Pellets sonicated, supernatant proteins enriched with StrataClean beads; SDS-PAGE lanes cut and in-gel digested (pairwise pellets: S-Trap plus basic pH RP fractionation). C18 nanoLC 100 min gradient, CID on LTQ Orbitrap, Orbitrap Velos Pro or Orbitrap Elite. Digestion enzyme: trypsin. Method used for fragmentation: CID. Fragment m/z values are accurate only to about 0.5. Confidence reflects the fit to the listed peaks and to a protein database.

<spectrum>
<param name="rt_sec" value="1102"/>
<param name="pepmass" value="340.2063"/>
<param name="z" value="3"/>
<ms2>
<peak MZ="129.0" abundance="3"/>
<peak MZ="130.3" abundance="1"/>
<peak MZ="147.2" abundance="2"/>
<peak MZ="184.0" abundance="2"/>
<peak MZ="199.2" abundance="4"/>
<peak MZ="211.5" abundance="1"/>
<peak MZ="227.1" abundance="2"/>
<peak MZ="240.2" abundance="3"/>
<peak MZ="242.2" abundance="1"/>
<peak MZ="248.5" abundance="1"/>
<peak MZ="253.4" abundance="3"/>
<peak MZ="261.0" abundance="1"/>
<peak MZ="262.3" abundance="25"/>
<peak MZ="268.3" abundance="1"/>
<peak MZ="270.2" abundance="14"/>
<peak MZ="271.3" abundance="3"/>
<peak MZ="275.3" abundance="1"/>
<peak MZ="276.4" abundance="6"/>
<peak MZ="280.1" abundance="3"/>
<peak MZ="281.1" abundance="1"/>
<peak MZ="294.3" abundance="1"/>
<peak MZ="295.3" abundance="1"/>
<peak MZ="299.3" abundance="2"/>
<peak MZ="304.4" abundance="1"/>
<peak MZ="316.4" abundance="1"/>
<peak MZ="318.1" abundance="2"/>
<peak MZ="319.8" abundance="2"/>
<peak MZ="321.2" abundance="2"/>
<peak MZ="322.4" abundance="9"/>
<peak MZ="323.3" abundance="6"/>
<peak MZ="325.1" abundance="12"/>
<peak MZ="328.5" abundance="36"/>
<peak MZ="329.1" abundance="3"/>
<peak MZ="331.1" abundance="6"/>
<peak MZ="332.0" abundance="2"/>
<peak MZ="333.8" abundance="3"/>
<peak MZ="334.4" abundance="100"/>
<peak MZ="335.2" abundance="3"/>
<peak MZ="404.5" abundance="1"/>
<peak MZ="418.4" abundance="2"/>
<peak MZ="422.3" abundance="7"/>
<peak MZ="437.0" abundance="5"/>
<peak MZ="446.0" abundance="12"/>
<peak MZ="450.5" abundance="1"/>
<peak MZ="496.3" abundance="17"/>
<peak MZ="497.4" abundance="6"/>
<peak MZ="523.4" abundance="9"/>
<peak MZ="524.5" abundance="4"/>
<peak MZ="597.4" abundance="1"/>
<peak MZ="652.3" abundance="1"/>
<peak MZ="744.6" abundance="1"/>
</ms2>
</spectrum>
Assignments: y3 +FKK (422.3), y4 +T (523.4), y4++ (262.3), b2 +RL (270.2), b4 +PE (496.3), b7++ +TFK (437.0), parent-H2O+++ (334.4), b4 isotope (497.4), y4 isotope (524.5)
Best match: RLPETFKK - 99%
Precursor mass error: -0.0 ppm; Share of listed intensity explained: 55%; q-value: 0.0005; From protein: Formate acetyltransferase (SAMN02745229_02783, A0A1M5ZWD1); Protein positions: 381-388; Precursor neutral mass: 1017.597 Da; Order taken from the database: R1-L2, P3-E4, F6-K7